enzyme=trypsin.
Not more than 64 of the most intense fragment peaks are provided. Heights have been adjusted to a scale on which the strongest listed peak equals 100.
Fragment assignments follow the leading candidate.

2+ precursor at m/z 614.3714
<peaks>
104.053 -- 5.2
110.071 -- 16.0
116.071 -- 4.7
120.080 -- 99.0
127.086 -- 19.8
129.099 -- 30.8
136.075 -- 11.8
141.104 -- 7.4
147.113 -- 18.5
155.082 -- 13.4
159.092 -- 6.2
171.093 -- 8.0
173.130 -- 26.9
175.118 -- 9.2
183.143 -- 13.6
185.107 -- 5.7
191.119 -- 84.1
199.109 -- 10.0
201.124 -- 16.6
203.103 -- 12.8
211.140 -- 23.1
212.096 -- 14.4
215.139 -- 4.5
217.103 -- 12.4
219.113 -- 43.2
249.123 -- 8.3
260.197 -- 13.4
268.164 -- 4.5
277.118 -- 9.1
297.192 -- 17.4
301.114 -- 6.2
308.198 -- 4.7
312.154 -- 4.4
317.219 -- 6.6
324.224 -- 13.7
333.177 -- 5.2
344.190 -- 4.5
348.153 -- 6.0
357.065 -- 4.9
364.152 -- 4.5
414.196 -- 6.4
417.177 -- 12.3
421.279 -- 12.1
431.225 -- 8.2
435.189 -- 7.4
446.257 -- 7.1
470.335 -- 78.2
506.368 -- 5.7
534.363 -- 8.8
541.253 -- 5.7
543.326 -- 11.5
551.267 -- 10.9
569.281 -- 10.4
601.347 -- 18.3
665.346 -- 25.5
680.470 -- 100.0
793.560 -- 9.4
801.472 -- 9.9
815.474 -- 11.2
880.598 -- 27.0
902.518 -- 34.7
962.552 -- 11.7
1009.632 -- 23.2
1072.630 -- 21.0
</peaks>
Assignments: 147.113 [y_1] | 260.197 [y_2] | 470.335 [y_4] | 680.470 [y_6] | 793.560 [y_7] | 880.598 [y_8] | 1009.632 [y_9] | 219.113 [b_2] | 348.153 [b_3] | 435.189 [b_4] | 417.177 [b_4-H2O] | 191.119 [a_2] | 173.130 [int. SL-CO] | 201.124 [int. SL] | 249.123 [int. FE-CO] | 277.118 [int. FE] | 308.198 [int. PLP] | 364.152 [int. FES] | 421.279 [int. LPLP] | 534.363 [int. PLPIL] | 120.080 [Imm-F]
Shortlist:
- AFESLPLPILK (0.99)
Molecular formula: C60H98N12O15; Calculated mass: 1226.7275 Da; Precursor mass error: +0.6 ppm; Share of listed intensity explained: 55%; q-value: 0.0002; Observed mass: 1226.728 Da; Order not fixed by the main ion series: A1-F2, P6-L7, P8-I9